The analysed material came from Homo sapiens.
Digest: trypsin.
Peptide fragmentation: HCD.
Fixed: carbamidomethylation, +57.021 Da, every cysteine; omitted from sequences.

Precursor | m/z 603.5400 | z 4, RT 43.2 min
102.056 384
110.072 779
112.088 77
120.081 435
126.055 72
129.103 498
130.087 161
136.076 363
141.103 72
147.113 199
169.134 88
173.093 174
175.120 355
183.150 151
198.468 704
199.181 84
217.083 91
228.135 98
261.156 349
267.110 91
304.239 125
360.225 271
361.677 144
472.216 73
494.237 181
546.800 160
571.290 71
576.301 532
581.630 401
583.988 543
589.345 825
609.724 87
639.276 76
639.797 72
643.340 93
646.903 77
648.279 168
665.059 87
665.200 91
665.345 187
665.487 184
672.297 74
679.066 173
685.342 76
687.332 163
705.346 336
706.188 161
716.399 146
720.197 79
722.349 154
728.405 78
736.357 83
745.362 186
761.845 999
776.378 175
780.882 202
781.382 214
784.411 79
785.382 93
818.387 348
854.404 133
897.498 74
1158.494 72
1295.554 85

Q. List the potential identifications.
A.
  VQHELDEAEERADIAESQ[+0.9840]VNK (firm)

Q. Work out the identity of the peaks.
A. 102.056 is immonium E, 110.072 is immonium H, 112.088 is immonium R-NH3, 129.103 is y1-H2O, 130.087 is y1-NH3, 147.113 is y1, 228.135 is b2, 261.156 is y2, 360.225 is y3, 361.677 is b6^2, 472.216 is ERAD internal, 494.237 is b4, 576.301 is y5, 687.332 is y6-H2O, 705.346 is y6, 722.349 is b6, 736.357 is y13-H2O^2, 745.362 is y13^2, 761.845 is b13^2, 776.378 is y7, 780.882 is y14^2, 781.382 is y14^2 isotope, 818.387 is b14^2

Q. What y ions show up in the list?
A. y1, y2, y3, y5, y6, y7, y13 and y14.

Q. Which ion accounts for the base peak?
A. m/z 761.845 = b13^2; the first 13 residues (VQHELDEAEERAD), charge 2+.

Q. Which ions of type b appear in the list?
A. b2, b4, b6, b13 and b14.